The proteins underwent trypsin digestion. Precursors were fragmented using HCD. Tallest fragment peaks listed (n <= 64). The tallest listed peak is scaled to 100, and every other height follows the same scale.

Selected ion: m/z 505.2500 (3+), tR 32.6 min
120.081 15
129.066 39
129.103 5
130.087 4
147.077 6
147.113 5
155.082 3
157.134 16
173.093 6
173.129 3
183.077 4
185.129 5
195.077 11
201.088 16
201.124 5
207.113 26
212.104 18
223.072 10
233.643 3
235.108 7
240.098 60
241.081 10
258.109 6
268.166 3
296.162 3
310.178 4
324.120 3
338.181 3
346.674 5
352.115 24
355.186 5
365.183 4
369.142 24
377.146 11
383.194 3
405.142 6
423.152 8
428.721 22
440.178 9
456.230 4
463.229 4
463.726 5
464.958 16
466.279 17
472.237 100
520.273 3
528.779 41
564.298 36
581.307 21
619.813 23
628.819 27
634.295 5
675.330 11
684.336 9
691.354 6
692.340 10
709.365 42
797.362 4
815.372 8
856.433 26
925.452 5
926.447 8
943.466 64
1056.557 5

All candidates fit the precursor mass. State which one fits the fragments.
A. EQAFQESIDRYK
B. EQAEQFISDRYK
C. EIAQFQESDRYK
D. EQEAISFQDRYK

Answer: D (EQEAISFQDRYK). Totals of matched b and y ions: 7 for A, 9 for B, 7 for C and 16 for D.

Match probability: 0.99
Ion assignments: 147.113 y1 | 310.178 y2 | 466.279 y3 | 233.643 y3^2+ | 581.307 y4 | 709.365 y5 | 355.186 y5^2+ | 856.433 y6 | 428.721 y6^2+ | 943.466 y7 | 472.237 y7^2+ | 1056.557 y8 | 528.779 y8^2+ | 564.298 y9^2+ | 628.819 y10^2+ | 258.109 b2 | 129.103 y1-H2O | 130.087 y1-NH3 | 147.077 y2-NH3^2+ | 691.354 y5-H2O | 692.340 y5-NH3 | 346.674 y5-NH3^2+ | 925.452 y7-H2O | 926.447 y7-NH3 | 463.229 y7-H2O^2+ | 463.726 y7-NH3^2+ | 619.813 y10-H2O^2+ | 684.336 y11-NH3^2+ | 240.098 b2-H2O | 241.081 b2-NH3 | 369.142 b3-H2O | 440.178 b4-H2O | 157.134 int(AI-CO) | 173.093 int(EA-CO) | 173.129 int(IS-CO) | 183.077 int(EA-H2O) | 185.129 int(AI) | 201.088 int(EA) | 201.124 int(IS) | 207.113 int(SF-CO) | 235.108 int(SF) | 120.081 F immonium